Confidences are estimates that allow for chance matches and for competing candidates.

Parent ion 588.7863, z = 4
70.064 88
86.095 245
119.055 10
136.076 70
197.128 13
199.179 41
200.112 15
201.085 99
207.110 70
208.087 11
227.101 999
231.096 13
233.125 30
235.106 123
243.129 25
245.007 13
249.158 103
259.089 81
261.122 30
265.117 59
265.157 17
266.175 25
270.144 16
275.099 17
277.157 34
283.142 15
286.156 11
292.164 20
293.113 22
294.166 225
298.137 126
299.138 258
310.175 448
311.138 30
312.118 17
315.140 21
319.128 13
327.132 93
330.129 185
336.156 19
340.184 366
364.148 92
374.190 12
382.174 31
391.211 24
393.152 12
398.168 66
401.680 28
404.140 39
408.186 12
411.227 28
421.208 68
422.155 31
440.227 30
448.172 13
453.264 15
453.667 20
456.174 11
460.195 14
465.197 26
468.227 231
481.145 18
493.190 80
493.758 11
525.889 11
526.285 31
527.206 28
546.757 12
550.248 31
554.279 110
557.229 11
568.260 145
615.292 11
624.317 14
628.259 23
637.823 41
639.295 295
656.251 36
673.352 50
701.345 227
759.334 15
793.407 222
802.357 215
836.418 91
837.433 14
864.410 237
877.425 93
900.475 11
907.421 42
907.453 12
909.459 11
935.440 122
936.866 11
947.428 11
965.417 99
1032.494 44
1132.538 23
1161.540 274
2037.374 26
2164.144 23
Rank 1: RHPYFYAPELLYYAEEYK [almost certain, 99%]
PTMs: none
Molecular formula: C115H154N24O30
Monoisotopic mass: 2351.1263 Da
Precursor error: -4.3 ppm
Matched intensity: 85%
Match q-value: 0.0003
Peak annotations:
70.064: imm(P)
86.095: imm(L/I)
136.076: imm(Y)
201.085: internal AE
207.110: internal YA-CO
227.101: internal PE
231.096: internal EE-CO
233.125: internal PY-CO
235.106: internal YA
259.089: internal EE
261.122: internal PY
265.117: internal EY-CO
266.175: a2
275.099: internal EY-H2O
283.142: internal YF-CO
292.164: y2-H2O
293.113: internal EY
294.166: b2
298.137: internal APE
299.138: internal YY-CO
310.175: y2
311.138: internal YF
312.118: internal AEE-H2O
327.132: internal YY
330.129: internal AEE
340.184: internal PEL
364.148: internal YAE
374.190: b3-NH3
382.174: internal FYA
391.211: b3
398.168: internal YYA
401.680: y6^2
404.140: internal EEY-H2O
408.186: internal PYF
421.208: y3-H2O
422.155: internal EEY
468.227: b7^2
493.190: internal YAEE
526.285: a4
527.206: internal YYAE
550.248: y4-H2O
554.279: b4
568.260: y4
637.823: b10^2
639.295: y5
673.352: a5
701.345: b5
802.357: y6
836.418: a6
864.410: b6
907.453: a7
935.440: b7
965.417: y7
1032.494: b8
1161.540: b9

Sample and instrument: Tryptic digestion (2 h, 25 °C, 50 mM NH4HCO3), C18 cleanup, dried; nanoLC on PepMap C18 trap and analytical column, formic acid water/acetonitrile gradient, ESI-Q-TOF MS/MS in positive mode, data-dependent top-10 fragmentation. Sample conditions: extract: tryptic peptide digest. Digestion was done with trypsin. Instrument: timsTOF HT.